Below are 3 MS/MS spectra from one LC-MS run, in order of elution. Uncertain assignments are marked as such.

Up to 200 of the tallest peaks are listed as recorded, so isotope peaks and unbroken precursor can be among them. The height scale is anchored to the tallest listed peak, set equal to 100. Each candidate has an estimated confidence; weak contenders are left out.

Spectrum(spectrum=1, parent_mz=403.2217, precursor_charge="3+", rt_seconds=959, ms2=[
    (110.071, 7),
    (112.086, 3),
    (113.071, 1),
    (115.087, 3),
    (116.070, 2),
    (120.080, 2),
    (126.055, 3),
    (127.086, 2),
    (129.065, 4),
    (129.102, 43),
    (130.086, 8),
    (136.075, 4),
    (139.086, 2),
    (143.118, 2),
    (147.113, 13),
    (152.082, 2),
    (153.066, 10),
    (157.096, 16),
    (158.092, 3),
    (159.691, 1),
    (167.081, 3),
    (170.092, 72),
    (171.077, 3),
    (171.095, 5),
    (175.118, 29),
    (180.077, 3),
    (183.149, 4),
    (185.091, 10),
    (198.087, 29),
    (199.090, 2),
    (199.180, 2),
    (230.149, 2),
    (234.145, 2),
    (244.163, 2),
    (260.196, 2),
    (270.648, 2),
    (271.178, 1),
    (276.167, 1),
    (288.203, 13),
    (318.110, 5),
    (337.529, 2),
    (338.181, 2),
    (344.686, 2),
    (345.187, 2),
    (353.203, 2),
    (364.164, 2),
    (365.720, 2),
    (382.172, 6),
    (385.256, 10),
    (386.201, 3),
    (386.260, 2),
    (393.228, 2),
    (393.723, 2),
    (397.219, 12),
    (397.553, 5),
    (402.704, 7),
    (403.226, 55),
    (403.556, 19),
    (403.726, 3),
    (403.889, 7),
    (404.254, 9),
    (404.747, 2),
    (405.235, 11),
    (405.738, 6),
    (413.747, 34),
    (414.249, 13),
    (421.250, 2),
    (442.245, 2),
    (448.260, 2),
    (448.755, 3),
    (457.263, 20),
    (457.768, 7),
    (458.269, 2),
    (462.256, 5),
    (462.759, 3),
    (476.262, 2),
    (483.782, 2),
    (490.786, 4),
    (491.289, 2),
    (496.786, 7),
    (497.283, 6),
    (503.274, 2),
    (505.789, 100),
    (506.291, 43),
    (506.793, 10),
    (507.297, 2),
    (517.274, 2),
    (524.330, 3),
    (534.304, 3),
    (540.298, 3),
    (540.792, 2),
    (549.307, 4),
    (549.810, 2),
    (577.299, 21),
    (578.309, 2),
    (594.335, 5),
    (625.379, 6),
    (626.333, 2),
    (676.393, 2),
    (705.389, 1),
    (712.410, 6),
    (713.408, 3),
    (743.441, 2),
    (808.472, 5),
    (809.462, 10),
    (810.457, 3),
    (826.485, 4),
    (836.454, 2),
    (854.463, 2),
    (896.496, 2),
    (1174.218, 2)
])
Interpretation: QS(-h2o)PSPSTRPIR
How sure: highly likely
Alternatives: nothing close
Precursor mass error: -3.0 ppm
Backbone bonds with an ion: 8 of 10
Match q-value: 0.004
Annotated peaks: imm R-NH3 = 112.086; internal-S(-h2o)P-CO = 139.086; internal-PS-CO = 157.096; y_1-NH3 = 158.092; internal-S(-h2o)P = 167.081; a_2 = 170.092; a_2+i = 171.095; y_1 = 175.118; b_2-H2O = 180.077; internal-PS = 185.091; b_2 = 198.087; b_2+i = 199.090; y_4²⁺ = 271.178; y_2 = 288.203; y_9³⁺ = 337.529; internal-STR = 345.187; b_4-H2O = 364.164; b_4 = 382.172; y_3 = 385.256; y_3+i = 386.260; parent-H2O³⁺ = 397.219; parent-H2O³⁺+i = 397.553; y_7-NH3²⁺ = 405.235; y_7-NH3²⁺+i = 405.738; y_7²⁺ = 413.747; y_7²⁺+i = 414.249; y_8-H2O²⁺ = 448.260; y_8-NH3²⁺ = 448.755; y_8²⁺ = 457.263; y_8²⁺+i = 457.768; y_8²⁺+2i = 458.269; y_9-H2O²⁺ = 496.786; y_9-H2O²⁺+i = 497.283; y_9²⁺ = 505.789; y_9²⁺+i = 506.291; y_9²⁺+2i = 506.793; y_9²⁺+3i = 507.297; b_10²⁺ = 517.274; y_4-NH3 = 524.330; y_10²⁺ = 540.298; y_5-NH3 = 625.379; y_6-NH3 = 712.410; y_6-NH3+i = 713.408; y_7-H2O = 808.472; y_7-NH3 = 809.462; y_7 = 826.485; y_8-NH3 = 896.496

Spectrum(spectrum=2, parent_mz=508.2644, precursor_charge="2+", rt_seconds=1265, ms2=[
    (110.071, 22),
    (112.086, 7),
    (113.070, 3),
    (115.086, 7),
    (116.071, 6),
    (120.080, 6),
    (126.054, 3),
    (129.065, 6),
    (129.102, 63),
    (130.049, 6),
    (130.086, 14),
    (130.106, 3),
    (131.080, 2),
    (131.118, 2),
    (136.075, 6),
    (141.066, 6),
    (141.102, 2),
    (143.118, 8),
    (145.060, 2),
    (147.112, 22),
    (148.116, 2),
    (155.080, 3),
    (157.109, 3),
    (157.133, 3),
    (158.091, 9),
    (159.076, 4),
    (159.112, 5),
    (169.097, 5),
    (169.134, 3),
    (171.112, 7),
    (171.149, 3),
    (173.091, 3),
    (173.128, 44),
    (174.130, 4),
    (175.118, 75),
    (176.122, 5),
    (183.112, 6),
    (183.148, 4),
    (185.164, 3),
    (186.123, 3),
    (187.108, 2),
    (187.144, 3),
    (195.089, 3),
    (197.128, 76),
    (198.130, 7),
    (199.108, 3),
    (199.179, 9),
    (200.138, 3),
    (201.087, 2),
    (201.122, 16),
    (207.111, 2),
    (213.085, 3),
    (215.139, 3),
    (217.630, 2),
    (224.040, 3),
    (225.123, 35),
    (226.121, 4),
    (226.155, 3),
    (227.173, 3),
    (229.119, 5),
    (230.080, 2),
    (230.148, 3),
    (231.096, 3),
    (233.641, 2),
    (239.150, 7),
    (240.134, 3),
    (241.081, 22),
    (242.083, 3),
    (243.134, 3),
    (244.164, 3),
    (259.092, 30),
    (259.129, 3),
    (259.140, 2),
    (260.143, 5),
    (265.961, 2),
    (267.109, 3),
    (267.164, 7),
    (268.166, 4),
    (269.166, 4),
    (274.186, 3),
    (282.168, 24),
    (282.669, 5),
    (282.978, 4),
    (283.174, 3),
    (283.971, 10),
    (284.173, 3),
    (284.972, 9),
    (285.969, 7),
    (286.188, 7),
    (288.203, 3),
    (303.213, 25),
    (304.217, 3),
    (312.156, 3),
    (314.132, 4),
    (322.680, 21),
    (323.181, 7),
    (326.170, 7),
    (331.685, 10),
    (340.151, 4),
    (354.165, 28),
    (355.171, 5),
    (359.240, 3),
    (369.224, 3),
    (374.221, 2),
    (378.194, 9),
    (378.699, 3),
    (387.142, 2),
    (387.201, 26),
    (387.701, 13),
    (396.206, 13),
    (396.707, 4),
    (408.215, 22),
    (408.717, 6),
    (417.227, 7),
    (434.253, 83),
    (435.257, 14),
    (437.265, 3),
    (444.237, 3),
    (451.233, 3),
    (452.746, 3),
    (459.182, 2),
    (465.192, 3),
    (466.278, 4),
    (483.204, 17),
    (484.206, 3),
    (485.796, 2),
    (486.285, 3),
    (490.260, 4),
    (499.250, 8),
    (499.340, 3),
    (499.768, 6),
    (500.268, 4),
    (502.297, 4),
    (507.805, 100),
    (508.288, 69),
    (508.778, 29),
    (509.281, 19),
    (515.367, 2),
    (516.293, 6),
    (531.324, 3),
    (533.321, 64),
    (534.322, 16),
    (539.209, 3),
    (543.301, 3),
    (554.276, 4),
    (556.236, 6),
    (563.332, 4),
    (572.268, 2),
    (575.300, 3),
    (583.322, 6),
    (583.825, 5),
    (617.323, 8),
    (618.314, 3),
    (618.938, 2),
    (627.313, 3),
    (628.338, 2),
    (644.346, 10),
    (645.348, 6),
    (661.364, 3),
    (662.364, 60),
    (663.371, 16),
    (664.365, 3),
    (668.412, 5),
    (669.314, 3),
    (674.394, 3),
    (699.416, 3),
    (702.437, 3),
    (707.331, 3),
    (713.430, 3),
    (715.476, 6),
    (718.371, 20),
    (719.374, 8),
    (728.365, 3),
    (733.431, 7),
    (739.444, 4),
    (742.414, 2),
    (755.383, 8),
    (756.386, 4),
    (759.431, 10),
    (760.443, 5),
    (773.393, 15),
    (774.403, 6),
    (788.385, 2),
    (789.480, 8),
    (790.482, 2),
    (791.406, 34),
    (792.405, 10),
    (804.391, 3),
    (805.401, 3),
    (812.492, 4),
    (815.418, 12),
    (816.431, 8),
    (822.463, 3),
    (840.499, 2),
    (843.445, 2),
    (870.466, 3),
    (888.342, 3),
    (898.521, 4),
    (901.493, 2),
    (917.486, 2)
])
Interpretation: unassigned

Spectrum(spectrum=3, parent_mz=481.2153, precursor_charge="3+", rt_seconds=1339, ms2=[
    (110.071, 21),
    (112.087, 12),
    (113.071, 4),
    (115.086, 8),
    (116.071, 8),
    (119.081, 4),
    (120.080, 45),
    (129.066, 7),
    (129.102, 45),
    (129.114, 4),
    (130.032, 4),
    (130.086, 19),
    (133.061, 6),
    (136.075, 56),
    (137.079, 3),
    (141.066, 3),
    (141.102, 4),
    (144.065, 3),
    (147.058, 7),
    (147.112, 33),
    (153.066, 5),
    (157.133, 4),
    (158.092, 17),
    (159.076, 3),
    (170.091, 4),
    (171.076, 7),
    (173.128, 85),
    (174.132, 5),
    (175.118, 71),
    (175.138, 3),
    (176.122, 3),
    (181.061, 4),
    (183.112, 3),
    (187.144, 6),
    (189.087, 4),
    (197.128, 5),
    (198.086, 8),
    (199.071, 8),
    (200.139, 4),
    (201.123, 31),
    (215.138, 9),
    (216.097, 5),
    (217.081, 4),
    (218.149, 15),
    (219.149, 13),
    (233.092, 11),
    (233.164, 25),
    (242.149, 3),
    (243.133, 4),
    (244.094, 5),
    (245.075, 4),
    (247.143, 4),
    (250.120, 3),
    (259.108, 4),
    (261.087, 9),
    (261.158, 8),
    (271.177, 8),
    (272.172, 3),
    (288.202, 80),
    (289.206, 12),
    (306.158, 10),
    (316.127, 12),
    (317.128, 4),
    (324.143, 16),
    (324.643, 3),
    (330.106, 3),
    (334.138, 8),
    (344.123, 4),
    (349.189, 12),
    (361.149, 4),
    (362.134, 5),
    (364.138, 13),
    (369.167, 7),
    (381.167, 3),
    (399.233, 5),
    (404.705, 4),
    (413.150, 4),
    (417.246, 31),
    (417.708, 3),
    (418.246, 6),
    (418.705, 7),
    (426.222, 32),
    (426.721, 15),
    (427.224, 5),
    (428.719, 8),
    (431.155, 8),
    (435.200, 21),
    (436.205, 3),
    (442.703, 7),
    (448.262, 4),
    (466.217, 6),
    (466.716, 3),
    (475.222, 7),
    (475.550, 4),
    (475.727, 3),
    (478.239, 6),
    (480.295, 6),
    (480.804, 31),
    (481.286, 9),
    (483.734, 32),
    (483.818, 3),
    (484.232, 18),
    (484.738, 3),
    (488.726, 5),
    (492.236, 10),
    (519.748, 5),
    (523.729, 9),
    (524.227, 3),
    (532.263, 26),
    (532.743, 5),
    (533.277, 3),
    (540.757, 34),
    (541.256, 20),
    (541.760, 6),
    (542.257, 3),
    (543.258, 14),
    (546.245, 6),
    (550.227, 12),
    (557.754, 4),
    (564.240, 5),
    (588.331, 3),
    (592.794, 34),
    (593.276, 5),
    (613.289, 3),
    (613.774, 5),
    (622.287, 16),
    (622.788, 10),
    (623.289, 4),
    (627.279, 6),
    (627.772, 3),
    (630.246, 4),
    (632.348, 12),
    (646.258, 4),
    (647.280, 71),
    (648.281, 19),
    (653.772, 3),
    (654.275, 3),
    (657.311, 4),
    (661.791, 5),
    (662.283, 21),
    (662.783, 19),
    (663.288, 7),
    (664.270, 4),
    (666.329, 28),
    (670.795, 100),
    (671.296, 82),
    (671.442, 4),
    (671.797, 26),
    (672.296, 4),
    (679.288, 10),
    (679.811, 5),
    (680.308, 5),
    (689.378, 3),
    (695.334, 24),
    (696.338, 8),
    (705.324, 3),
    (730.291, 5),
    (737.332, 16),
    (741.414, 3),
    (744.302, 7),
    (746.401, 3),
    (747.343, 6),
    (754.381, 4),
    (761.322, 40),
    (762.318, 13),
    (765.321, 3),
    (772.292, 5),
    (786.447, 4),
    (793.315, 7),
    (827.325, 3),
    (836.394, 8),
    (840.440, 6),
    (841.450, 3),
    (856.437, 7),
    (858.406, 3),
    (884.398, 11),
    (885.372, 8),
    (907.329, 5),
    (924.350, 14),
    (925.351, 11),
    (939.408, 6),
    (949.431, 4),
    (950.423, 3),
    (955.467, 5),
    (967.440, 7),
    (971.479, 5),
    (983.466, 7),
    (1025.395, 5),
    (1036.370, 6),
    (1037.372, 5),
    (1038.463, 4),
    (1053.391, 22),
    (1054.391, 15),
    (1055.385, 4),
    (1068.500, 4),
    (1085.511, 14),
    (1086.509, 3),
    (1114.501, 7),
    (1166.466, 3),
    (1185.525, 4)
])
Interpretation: TN(-nh3)YNDRYDEIR
How sure: more likely than not
Alternatives: nothing close
Annotated peaks: imm R-NH3 = 112.087; imm R = 129.114; imm Y = 136.075; imm Y+i = 137.079; y_1-NH3 = 158.092; a_2 = 171.076; y_1 = 175.118; y_1+i = 176.122; b_2-H2O = 181.061; b_2 = 199.071; y_2-NH3 = 271.177; y_2 = 288.202; y_2+i = 289.206; a_3 = 334.138; b_3-H2O = 344.123; b_3 = 362.134; y_3-H2O = 399.233; y_3 = 417.246; y_6-NH3²⁺ = 417.708; y_3+i = 418.246; y_6²⁺ = 426.222; y_6²⁺+i = 426.721; y_6²⁺+2i = 427.224; internal-DRY = 435.200; internal-DRY+i = 436.205; y_7-NH3²⁺ = 475.222; y_7-NH3²⁺+i = 475.727; y_7²⁺ = 483.734; y_7²⁺+i = 484.232; y_7²⁺+2i = 484.738; y_8²⁺ = 540.757; y_8²⁺+i = 541.256; y_8²⁺+2i = 541.760; y_8²⁺+3i = 542.257; internal-DRYD = 550.227; internal-RYDE = 564.240; y_9-H2O²⁺ = 613.289; y_9-NH3²⁺ = 613.774; y_9²⁺ = 622.287; y_9²⁺+i = 622.788; y_9²⁺+2i = 623.289; y_10-H2O²⁺ = 661.791; y_10-NH3²⁺ = 662.283; y_10-NH3²⁺+i = 662.783; y_10-NH3²⁺+2i = 663.288; y_10²⁺ = 670.795; y_10²⁺+i = 671.296; y_10²⁺+2i = 671.797; y_10²⁺+3i = 672.296; y_5 = 695.334; y_5+i = 696.338; y_7-NH3 = 949.431; b_8 = 1025.395

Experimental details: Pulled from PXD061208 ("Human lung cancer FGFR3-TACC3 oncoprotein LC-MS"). The origin of the sample is Homo sapiens. Sample conditions: strain: A549; material: cell lysate immunoprecipitate; genotype: FGFR3 overexpression; extract: anti-FLAG immunoprecipitation. Proteins were subjected to digestion with trypsin. Acquisition details: instrument Orbitrap Exploris 480, fragmentation HCD.